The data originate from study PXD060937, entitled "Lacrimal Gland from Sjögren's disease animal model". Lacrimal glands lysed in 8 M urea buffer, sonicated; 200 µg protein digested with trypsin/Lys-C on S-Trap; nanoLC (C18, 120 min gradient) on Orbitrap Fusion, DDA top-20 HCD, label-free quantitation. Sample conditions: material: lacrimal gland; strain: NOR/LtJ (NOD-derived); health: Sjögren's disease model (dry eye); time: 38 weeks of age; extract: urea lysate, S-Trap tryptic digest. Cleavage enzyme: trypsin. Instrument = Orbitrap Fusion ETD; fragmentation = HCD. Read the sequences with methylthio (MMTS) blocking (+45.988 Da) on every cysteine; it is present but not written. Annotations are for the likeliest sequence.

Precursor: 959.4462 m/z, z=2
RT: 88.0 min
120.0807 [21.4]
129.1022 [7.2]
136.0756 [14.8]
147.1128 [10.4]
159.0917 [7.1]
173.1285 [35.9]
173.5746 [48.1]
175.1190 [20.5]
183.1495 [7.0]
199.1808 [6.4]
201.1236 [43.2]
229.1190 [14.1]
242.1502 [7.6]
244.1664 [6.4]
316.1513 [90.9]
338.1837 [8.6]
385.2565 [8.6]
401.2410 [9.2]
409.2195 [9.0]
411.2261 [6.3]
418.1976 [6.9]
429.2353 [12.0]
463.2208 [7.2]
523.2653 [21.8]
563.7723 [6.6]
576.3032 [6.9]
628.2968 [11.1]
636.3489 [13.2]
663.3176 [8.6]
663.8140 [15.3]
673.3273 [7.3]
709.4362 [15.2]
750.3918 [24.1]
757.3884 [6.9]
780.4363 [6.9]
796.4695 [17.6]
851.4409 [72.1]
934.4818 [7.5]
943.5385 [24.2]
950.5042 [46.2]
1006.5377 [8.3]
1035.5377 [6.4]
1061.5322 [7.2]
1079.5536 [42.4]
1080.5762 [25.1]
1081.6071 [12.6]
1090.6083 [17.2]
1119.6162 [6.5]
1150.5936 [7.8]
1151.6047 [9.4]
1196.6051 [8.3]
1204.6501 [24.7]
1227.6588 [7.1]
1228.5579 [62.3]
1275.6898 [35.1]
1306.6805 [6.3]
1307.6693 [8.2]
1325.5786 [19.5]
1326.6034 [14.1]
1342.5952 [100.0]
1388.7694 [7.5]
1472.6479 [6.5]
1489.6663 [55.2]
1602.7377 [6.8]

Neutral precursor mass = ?
1916.878 Da [(m/z − 1.00728) × 2].

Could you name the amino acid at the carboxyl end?
Arginine, R.

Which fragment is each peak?
175.1190 [y1 +R] | 338.1837 [y2 +Y] | 409.2195 [y3 +A] | 523.2653 [y4 +N] | 636.3489 [y5 +L] | 750.3918 [y6 +N] | 851.4409 [y7 +T] | 950.5042 [y8 +V] | 1079.5536 [y9 +E] | 1228.5579 [y10 +C] | 1342.5952 [y11 +N] | 1489.6663 [y12 +F] | 1602.7377 [y13 +L] | 201.1236 [b2 +SL] | 316.1513 [b3 +D] | 429.2353 [b4 +L] | 576.3032 [b5 +F] | 1061.5322 [y9-H2O] | 1325.5786 [y11-NH3] | 1472.6479 [y12-NH3] | 411.2261 [b4-H2O] | 673.3273 [b6-NH3] | 173.1285 [a2] | 401.2410 [a4] | 229.1190 [int LD] | 120.0807 [imm F] | 136.0756 [imm Y]

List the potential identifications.
SLDLFNCEVTNLNAYR [99%]

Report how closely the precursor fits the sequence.
With a calculated m/z of 959.4453, the error comes to +0.9 ppm.

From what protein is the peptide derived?
Acidic leucine-rich nuclear phosphoprotein 32 family member A (Anp32a, O35381), residues 117 to 132.